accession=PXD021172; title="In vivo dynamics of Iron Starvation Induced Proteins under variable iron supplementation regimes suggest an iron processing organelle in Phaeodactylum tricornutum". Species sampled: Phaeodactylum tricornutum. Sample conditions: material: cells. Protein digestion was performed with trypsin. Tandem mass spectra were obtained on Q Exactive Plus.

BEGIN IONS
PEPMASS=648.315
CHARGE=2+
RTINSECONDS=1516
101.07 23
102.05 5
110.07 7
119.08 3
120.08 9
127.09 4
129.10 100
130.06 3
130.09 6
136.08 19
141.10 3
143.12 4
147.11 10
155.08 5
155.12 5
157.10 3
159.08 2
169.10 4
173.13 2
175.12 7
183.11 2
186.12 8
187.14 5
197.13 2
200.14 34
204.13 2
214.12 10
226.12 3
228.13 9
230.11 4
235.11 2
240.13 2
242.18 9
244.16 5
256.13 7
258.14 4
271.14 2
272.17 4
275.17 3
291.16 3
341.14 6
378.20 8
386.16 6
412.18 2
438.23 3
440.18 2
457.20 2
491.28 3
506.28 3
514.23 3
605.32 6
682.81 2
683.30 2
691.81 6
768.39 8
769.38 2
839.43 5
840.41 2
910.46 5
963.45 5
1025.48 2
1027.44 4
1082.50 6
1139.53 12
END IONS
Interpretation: [Carbamidomethyl]-VGGDAAYNLSGSK (confidence 85%)
Modifications: carbamidomethylation on the N-terminus; Chemical formula: C54H86N16O21; Theoretical neutral mass: 1294.6153 Da; Intensity explained: 61%; Bonds covered: 11 of 12; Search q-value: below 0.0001; From protein: Uncharacterized protein (PHATRDRAFT_50236, B7GDE6); Residues: 136-148; Measured neutral mass: 1294.615 Da
Annotation: {"a(1)": 129.10, "int(NL-28)": 200.14, "imm. Y": 136.08, "y(12)": 1139.53, "b(2)": 214.12, "y(1)": 147.11, "int(NL)": 228.13, "y(7)": 768.39, "y(4)": 378.20, "a(2)": 186.12, "y(1)-17": 130.09, "b(4)": 386.16, "y(6)": 605.32, "y(11)": 1082.50, "y(8)": 839.43, "y(9)": 910.46, "int(LSG)": 258.14, "y(5)": 491.28, "b(1)": 157.10, "y(3)": 291.16, "b(3)": 271.14, "y(10)": 1025.48, "b(5)": 457.20, "int(LSG-18)": 240.13, "int(AY)": 235.11}